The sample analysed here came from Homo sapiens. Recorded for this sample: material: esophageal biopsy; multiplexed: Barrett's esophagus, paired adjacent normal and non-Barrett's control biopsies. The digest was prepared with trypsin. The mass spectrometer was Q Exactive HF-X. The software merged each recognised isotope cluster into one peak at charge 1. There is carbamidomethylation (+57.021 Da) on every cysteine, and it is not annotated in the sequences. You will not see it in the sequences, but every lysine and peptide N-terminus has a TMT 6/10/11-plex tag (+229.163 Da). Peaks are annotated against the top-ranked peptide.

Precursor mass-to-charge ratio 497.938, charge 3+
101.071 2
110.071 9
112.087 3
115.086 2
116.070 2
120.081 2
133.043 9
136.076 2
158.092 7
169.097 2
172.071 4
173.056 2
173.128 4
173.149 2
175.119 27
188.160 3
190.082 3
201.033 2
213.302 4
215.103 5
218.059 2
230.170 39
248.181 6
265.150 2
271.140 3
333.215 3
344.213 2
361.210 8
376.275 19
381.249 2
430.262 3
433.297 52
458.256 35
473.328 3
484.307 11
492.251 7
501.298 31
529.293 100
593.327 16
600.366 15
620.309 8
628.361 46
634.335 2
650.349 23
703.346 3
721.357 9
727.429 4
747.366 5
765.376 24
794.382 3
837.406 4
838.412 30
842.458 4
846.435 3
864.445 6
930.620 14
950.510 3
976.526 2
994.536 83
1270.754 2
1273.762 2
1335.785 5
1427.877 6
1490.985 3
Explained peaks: Imm-C(cam) 133.043 | internal GN 172.071 | internal DG 173.056 | internal VD 215.103 | internal GC 218.059 | intact tag 230.170 | b2+ 344.213 | y1+ 376.275 | a3+ 430.262 | y2+ 433.297 | b3+ 458.256 | a4+ 501.298 | b4+ 529.293 | y3+ 593.327 | a5+ 600.366 | b5+ 628.361 | y4+ 650.349 | b6+ 727.429 | y5-H2O+ 747.366 | y5+ 765.376 | b7+ 842.458 | y6-H2O+ 846.435 | y6+ 864.445
Top candidate: GGNAVVDGCGK (prob. 99%)
Modifications: only the fixed ones; Monoisotopic mass: 1490.7917 Da; Share of listed intensity explained: 60%; Cleavages seen: 9 of 10; From protein: Glutamate--cysteine ligase catalytic subunit (GCLC, P48506); Protein's organism: Homo sapiens; Precursor neutral mass: 1490.792 Da; Stretches of unproven order: G1-G2